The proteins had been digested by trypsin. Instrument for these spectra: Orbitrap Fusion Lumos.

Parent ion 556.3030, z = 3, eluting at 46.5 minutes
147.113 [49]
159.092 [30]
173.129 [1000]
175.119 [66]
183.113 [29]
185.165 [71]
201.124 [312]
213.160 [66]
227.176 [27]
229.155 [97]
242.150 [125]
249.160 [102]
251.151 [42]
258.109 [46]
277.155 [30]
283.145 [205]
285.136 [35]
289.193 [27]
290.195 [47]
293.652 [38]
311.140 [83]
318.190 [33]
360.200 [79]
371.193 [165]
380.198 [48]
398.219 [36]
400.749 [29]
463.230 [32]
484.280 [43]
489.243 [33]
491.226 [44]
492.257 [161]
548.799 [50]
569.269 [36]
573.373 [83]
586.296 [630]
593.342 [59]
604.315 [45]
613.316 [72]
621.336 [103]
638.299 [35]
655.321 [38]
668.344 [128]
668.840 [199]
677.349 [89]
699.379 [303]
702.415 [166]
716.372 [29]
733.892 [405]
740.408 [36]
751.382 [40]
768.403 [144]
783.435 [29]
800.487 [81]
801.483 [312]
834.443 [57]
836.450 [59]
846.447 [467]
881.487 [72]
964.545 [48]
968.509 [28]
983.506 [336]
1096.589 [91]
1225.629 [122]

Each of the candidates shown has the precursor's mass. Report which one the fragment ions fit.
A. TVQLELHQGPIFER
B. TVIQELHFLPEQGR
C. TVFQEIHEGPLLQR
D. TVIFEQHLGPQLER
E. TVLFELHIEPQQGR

Candidate B.

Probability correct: 99%
Fragment assignments:
m/z 175.119: y1
m/z 360.200: y3
m/z 489.243: y4
m/z 586.296: y5
m/z 293.652: y5^2
m/z 699.379: y6
m/z 846.447: y7
m/z 983.506: y8
m/z 492.257: y8^2
m/z 1096.589: y9
m/z 548.799: y9^2
m/z 1225.629: y10
m/z 613.316: y10^2
m/z 677.349: y11^2
m/z 733.892: y12^2
m/z 201.124: b2
m/z 569.269: y5-17
m/z 285.136: y5-17^2
m/z 604.315: y10-18^2
m/z 668.344: y11-18^2
m/z 668.840: y11-17^2
m/z 183.113: b2-18
m/z 173.129: a2
m/z 185.165: VI-28 internal
m/z 213.160: VI internal
m/z 242.150: IQ internal
m/z 251.151: LH internal
m/z 258.109: QE internal
m/z 371.193: IQE internal
m/z 398.219: LHF internal
m/z 484.280: IQEL internal